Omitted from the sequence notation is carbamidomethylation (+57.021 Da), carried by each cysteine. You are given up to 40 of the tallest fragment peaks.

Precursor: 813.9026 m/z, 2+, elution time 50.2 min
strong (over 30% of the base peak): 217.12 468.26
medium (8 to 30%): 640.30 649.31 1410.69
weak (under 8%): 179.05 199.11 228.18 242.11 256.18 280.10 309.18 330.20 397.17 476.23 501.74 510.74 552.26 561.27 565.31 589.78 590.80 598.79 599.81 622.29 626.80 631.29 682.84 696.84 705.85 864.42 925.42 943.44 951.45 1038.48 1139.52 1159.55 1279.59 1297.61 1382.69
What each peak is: y2 (217.12), y3 (330.20), y12 (1159.55), b2 (256.18), b4 (468.26), b5 (565.31), b8 (864.42), b9 (951.45), b9²⁺ (476.23), b10 (1038.48), b11 (1139.52), b12²⁺ (598.79), b13 (1297.61), b13²⁺ (649.31), b14 (1410.69), b14²⁺ (705.85), y2-H2O (199.11), b10-H2O²⁺ (510.74), b11-H2O²⁺ (561.27), b12-H2O²⁺ (589.78), b13-H2O (1279.59), b13-H2O²⁺ (640.30), b14-H2O²⁺ (696.84), a2 (228.18), a14 (1382.69), internal DPPS (397.17)
Putative IDs:
- RVPDPPSDSSTGTLPT (99%)
Monoisotopic mass: 1625.7897 Da
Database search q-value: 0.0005
Specificity: one end was not made by the enzyme
Stretches of unproven order: R1-V2, P3-D4, P6-D8, P15-T16

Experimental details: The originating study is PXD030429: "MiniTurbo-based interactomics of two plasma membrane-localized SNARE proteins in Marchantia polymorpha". The analysed material came from Marchantia polymorpha. Proteins were digested with trypsin. Measured on Q Exactive (HCD).